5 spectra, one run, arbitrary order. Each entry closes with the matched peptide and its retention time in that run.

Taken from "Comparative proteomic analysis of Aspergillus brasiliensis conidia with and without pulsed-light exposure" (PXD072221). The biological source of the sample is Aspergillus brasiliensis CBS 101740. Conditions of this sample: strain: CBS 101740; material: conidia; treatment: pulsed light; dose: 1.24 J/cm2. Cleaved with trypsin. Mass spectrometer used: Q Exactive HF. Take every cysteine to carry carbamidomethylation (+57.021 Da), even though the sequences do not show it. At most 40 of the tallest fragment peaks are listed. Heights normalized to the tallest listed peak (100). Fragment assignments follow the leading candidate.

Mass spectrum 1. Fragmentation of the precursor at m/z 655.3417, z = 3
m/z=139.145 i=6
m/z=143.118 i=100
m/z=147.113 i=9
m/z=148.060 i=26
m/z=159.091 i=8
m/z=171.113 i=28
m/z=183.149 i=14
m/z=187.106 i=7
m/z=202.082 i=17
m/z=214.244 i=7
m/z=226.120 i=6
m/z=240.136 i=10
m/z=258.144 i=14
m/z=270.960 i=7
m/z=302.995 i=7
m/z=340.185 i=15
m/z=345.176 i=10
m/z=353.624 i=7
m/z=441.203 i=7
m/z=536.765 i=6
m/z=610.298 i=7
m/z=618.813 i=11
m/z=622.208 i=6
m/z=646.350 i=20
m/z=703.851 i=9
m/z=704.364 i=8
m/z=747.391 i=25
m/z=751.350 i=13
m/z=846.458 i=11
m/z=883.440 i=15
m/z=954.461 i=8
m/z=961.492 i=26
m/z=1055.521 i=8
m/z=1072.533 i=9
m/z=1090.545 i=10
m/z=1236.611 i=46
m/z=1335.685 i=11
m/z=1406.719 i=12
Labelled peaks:
143.118  a2
147.113  y1
171.113  b2
187.106  SV internal
202.082  NS internal
258.144  y2-H2O
345.176  SSVA internal
441.203  b5-H2O
536.765  y10-NH3++
610.298  y11-NH3++
618.813  y11++
646.350  y6
747.391  y7
846.458  y8
961.492  y9
1072.533  y10-NH3
1236.611  y11
1335.685  y12
1406.719  y13
Putative peptide: GINSSVAVFQDVTGNAKEK [firm, 99%]
RT: 47.9 min

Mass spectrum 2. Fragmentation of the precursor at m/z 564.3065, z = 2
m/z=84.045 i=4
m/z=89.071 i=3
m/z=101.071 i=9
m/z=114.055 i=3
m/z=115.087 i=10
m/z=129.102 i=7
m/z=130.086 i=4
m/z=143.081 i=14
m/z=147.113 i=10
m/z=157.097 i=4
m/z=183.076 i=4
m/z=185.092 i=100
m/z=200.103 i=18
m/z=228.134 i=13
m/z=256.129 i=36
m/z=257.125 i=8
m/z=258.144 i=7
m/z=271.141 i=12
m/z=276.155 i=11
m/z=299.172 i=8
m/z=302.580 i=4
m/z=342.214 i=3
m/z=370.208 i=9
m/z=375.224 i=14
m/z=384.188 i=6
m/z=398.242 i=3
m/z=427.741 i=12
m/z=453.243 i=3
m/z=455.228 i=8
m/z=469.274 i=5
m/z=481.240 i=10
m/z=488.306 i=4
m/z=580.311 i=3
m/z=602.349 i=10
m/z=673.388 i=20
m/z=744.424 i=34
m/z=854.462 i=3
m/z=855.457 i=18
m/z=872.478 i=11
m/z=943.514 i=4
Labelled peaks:
84.045  imm(E-H2O)
101.071  imm(Q)
114.055  b1
115.087  AA-CO internal
129.102  y1-H2O
130.086  y1-NH3
143.081  AA internal
147.113  y1
157.097  a2
185.092  b2
200.103  AQ internal
228.134  a3
256.129  b3
257.125  AAN internal
258.144  y2-H2O
271.141  AAQ internal
276.155  y2
299.172  ANL internal
370.208  AANL internal
375.224  y3
384.188  b4
398.242  ANLV internal
427.741  y8-H2O++
455.228  b5
488.306  y4
602.349  y5
673.388  y6
744.424  y7
854.462  y8-H2O
855.457  y8-NH3
872.478  y8
943.514  y9
Putative peptide: (ac)-AAAQAANLVEK [firm, 99%]
RT: 51.0 min

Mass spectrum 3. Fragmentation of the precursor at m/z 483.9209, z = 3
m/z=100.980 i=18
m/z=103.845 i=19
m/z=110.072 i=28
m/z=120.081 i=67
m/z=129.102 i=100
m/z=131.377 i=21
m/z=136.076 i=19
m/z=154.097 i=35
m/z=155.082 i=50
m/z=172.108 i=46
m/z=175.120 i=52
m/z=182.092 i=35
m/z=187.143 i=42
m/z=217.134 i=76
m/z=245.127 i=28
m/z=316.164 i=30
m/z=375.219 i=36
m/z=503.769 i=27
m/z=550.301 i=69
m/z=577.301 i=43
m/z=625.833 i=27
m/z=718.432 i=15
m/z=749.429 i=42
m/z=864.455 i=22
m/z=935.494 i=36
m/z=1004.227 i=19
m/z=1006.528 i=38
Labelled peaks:
120.081  imm(F)
172.108  a2
175.120  y1
182.092  b2-H2O
217.134  PF-CO internal
245.127  PF internal
316.164  APF internal
375.219  y6++
503.769  y9++
550.301  y4
577.301  y10++
625.833  y11++
749.429  y6
864.455  y7
935.494  y8
1006.528  y9
Putative peptide: QAPFAADAKEFVR [firm, 99%]
RT: 41.6 min

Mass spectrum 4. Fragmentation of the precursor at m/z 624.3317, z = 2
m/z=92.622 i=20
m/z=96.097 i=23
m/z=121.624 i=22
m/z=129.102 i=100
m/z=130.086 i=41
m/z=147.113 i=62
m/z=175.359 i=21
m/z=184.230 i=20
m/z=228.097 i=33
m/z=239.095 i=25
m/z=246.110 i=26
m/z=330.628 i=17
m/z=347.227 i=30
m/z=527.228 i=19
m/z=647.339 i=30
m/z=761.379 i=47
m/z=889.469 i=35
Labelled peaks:
129.102  y1-H2O
130.086  y1-NH3
147.113  y1
228.097  b3-H2O
246.110  b3
347.227  y3
647.339  y6
761.379  y7
889.469  y8
Putative peptide: TSGLKNANDSLK [firm, 99%]
RT: 8.1 min

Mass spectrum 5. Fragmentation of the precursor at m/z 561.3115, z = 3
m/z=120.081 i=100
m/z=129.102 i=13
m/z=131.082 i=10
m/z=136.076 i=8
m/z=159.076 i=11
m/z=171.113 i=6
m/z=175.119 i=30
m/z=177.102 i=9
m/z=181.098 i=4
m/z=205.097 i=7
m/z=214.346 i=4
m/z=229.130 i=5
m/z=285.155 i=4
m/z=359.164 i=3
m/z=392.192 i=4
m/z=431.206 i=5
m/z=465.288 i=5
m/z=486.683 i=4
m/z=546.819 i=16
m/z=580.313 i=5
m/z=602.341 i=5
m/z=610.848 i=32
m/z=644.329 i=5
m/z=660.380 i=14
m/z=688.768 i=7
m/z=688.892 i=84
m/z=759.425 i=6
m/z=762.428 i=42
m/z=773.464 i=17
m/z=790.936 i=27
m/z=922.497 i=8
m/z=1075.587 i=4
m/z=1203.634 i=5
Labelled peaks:
120.081  imm(F)
131.082  a2
136.076  imm(Y)
159.076  b2
175.119  y1
177.102  GF-CO internal
205.097  GF internal
285.155  GVQ internal
465.288  y7++
546.819  y8++
602.341  y9-NH3++
610.848  y9++
660.380  y10++
688.892  y11++
762.428  y12++
773.464  y6
790.936  y13++
Putative peptide: TGFGVQYRPQLFIR [firm, 99%]
RT: 56.9 min